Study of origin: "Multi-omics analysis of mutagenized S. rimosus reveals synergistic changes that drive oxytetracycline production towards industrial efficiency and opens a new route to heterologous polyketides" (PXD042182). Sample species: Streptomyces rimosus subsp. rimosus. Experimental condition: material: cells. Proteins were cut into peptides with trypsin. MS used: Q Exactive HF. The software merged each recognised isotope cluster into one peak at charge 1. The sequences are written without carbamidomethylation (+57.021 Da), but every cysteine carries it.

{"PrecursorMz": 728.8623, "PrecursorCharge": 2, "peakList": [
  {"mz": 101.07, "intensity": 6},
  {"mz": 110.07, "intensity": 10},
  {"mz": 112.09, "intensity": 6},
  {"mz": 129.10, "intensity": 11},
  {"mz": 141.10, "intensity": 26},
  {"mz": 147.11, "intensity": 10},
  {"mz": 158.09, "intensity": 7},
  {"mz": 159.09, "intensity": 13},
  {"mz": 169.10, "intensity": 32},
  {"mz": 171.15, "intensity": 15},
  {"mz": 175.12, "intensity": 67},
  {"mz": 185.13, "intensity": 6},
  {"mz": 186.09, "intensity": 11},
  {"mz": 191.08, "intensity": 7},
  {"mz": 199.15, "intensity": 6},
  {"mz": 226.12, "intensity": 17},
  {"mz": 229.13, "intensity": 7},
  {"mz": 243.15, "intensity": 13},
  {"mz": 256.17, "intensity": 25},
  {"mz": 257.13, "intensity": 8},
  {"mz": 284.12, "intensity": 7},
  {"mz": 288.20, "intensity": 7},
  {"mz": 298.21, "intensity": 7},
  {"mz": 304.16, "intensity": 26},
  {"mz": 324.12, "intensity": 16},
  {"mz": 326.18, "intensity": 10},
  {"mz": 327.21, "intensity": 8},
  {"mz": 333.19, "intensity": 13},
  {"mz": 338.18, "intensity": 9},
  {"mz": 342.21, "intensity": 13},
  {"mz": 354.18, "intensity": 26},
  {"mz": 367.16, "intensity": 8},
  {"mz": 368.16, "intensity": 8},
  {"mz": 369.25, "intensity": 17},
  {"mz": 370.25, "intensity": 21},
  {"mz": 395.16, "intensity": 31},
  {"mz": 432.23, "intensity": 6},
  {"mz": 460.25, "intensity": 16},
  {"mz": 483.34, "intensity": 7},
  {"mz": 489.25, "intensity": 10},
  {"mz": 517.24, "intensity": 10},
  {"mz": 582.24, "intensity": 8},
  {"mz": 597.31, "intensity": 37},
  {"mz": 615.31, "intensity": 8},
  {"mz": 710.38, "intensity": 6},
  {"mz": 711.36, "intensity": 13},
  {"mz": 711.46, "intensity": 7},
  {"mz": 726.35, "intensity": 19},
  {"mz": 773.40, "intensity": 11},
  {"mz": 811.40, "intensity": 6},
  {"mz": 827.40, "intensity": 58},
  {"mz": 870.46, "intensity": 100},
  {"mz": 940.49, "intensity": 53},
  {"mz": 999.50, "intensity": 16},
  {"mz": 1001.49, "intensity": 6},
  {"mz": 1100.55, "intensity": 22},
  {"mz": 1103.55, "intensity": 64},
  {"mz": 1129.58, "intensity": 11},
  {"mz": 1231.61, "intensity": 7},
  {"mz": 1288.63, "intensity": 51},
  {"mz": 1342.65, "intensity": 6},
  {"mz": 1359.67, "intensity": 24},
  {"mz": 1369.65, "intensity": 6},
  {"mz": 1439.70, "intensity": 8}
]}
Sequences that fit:
- PAGQYLTEHGVER: 99%
Modifications: none
Chemical formula: C63H97N19O21
Theoretical neutral mass: 1455.7106 Da
Explained intensity: 54%
Backbone bonds with an ion: 11 of 12
From protein: Aconitate hydratase (acnA, A0ABY3YWV9)
Protein's organism: Streptomyces rimosus
Neutral mass: 1455.710 Da
Residues whose order the peaks leave open: G10-V11
Assignments: y1 175.12, y9 1103.55, y7 827.40, y8 940.49, y11 1288.63, y5 597.31, b2 169.10, b4 354.18, y2 304.16, a2 141.10, y12 1359.67, y6 726.35, b3 226.12, y4 460.25, internal-GQ 186.09, a5 489.25, imm. H 110.07, a4 326.18, b5 517.24, internal-AGQ 257.13, y10 1231.61, y1-NH3 158.09, y12-NH3 1342.65, imm. R-NH3 112.09, imm. Q 101.07